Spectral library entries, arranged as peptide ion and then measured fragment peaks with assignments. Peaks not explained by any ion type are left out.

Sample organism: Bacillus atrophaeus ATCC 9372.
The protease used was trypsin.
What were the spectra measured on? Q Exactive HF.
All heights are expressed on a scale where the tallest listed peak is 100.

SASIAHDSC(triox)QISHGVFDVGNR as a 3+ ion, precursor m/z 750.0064
159.076 15 b2
175.118 10 y1
225.097 33 int. SH
228.097 13 b3-18
246.108 22 b3
282.119 15 int. SHG
341.181 13 b4-18
346.182 25 y3
445.250 83 y4
500.750 66 y9^2+
544.268 88 y10^2+
560.274 27 y5
567.294 11 b6
600.808 43 y11^2+
655.831 20 y12-18^2+
656.329 39 y12-17^2+
664.838 19 y12^2+
682.311 16 b7
707.346 87 y6
769.339 27 b8
806.412 14 y7
863.435 100 y8
909.891 14 y16^2+
945.416 16 y17^2+
1000.490 25 y9
1048.409 23 b10
1087.528 40 y10
1200.604 12 y11
Confidence in the match: 90%

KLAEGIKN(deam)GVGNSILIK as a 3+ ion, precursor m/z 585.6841
129.102 100 y1-18
130.086 12 y1-17
147.113 26 y1
185.128 5 int. LA
242.185 8 b2
258.109 5 int. AEG
260.197 16 y2
313.223 4 b3
371.191 12 int. LAEG
373.281 10 y3
428.249 9 b8^2+
442.262 5 b4
499.292 4 b5
572.338 8 y11^2+
579.678 6 p-18^3+
580.013 14 p-17^3+
595.341 5 b6-17
612.370 18 b6
635.339 5 b13^2+
657.394 7 y13^2+
740.460 7 b7
744.462 26 y7
748.427 6 b15^2+
757.432 22 y15^2+
813.978 19 y16^2+
900.547 21 y9
1015.572 36 y10
1143.681 7 y11
Confidence in the match: 99%